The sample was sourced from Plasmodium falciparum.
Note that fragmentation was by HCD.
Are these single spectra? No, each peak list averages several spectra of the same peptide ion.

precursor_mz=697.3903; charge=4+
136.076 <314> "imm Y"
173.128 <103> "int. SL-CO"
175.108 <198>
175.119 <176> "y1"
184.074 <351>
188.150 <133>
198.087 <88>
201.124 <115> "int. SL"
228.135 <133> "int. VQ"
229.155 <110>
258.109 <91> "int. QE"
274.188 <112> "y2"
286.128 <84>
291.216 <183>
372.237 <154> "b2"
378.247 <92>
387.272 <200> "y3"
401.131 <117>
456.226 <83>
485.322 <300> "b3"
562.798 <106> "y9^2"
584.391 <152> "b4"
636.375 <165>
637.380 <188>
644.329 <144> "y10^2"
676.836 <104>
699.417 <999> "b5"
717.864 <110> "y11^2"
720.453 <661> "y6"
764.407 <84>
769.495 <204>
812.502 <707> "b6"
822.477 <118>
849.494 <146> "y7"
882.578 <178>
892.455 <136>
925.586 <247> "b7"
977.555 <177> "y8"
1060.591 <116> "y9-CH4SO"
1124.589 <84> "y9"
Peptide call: (itraq4)-NLIVDLIVQSLFYM(ox)QEPHVIVR
ID confidence: 99%
Also possible: n/a
Modified residues: an iTRAQ 4-plex tag on the N-terminus and oxidation on M14
Calculated monoisotopic mass: 2785.5322 Da
Share of listed intensity explained: 67%
Residues whose order the peaks leave open: N1-L2, V8-L11, P17-V19